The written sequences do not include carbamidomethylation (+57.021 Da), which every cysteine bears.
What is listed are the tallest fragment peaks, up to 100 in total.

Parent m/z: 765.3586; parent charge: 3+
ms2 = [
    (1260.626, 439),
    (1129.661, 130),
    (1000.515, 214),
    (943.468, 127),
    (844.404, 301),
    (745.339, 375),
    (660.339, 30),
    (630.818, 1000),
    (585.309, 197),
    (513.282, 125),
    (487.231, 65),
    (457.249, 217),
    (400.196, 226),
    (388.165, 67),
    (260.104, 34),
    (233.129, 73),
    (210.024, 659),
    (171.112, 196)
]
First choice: VCQVSSGQETFQVVCGAPNAR (confidence 0.90)
Modifications: only the fixed ones
Chemical formula: C94H152N30O33S2
Calculated mass: 2293.0580 Da
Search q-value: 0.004
Organism: Pseudomonas putida
Neutral mass: 2293.054 Da
Peak assignments:
- 457.249: y4
- 585.309: y6
- 745.339: y7
- 844.404: y8
- 943.468: y9
- 260.104: b2
- 388.165: b3
- 487.231: b4

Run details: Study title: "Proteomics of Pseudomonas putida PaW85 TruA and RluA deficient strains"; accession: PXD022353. The sample comes from Pseudomonas putida KT2440. The sample: strain: PaW85 (KT2440 isogenic); material: whole cells; genotype: rluA deletion; medium: M9 glucose + casamino acids; time: mid-log phase. Proteolysis was carried out with trypsin. Data acquired on LTQ Orbitrap XL.